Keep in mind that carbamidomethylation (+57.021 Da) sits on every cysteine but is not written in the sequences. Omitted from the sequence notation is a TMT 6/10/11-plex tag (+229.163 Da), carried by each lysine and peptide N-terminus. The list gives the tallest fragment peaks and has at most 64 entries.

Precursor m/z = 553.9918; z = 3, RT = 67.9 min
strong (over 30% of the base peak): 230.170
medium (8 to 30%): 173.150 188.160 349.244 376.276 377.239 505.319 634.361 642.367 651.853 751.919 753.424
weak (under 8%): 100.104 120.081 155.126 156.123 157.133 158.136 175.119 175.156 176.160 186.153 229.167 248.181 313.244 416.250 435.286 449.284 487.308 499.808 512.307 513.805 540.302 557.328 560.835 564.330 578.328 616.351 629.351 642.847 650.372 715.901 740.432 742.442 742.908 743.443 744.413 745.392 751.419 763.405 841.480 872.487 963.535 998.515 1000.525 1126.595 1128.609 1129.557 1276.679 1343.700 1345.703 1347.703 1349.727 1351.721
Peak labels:
mz,ion
376.276,y1 +K
505.319,y2 +E
634.361,y3 +E
763.405,y4 +E
560.835,y5 2+ +K
642.367,y6 2+ +Y
377.239,b1 +F
540.302,b2 +Y
449.284,b3 2+ +K
513.805,b4 2+ +E
578.328,b5 2+ +E
642.847,b6 2+ +E
487.308,y2-H2O
616.351,y3-H2O
745.392,y4-H2O
349.244,a1
512.307,a2
650.372,internal-YKE
120.081,F immonium
230.170,intact tag
Likeliest peptide: FYKEEEK
P(correct): 0.99
Formula: C69[13C]12H125N12[15N]3O21
Monoisotopic mass: 1658.9488 Da
Precursor mass error: +2.9 ppm
Bonds covered: 6 of 6
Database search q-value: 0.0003
Residues whose order the peaks leave open: none

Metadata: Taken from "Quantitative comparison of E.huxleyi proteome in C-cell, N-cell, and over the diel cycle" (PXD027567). The analysed material came from Emiliania huxleyi. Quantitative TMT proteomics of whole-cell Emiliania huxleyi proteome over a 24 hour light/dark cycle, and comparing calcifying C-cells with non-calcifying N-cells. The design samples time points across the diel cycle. The sample was digested using trypsin. Instrument = Q Exactive HF; fragmentation = HCD.